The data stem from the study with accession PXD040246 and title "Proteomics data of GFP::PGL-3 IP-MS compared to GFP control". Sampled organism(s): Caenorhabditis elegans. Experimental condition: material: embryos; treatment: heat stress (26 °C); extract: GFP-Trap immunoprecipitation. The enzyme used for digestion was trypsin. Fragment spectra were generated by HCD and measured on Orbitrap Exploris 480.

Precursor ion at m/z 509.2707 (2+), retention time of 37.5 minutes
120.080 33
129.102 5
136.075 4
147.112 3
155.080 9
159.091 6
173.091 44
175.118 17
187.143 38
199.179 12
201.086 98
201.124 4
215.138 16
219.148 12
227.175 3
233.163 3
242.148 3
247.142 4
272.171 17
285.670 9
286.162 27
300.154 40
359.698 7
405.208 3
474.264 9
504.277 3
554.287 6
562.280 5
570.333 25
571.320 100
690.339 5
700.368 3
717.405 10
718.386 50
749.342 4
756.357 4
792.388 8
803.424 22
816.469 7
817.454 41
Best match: AEVFPGLQ(+0.98)R
Probability: 95%
Molecular formula: C46H72N12O14
Theoretical neutral mass: 1016.5291 Da
Precursor error: -2.2 ppm
Bonds covered: 5 of 8
Neutral mass: 1016.527 Da
Order taken from the database: A1-E2, G6-Q8
Marked peaks: 120.080: imm F; 155.080: internal PG; 173.091: a2; 175.118: y1; 201.086: b2; 219.148: internal VF-CO; 247.142: internal VF; 286.162: y5++; 300.154: b3; 359.698: y6++; 474.264: y4; 554.287: y5-NH3; 571.320: y5; 718.386: y6; 817.454: y7